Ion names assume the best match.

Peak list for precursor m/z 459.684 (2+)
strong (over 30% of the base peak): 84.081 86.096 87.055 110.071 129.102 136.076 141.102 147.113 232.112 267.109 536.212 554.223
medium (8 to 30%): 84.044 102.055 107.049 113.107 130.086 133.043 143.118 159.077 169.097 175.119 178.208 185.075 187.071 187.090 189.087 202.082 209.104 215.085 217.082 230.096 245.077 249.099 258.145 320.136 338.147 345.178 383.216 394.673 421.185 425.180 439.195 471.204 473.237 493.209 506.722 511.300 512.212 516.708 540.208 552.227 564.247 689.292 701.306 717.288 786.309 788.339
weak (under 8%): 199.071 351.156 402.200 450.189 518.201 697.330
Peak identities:
immonium Y	136.076
immonium N	87.055
immonium H	110.071
b5	536.212
y2-H2O	202.082
b2	249.099
immonium E	102.055
a1	84.044
b3	320.136
b7	786.309
internal-HATD	425.180
b4	421.185
b5-H2O	518.201
Peptide: [Glu->pyro-Glu]-EHATDYSN
Confidence: confident, 99%
Molecular formula: C38H51N11O16; Calculated mass: 917.3515 Da; Share of listed intensity explained: 29%; Neutral mass: 917.353 Da

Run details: Organism of origin: Borreliella burgdorferi. The sample: run type: fraction series; strain: B31-5A4; extract: total proteome, high pH reversed-phase fractionation; fraction: fraction 4.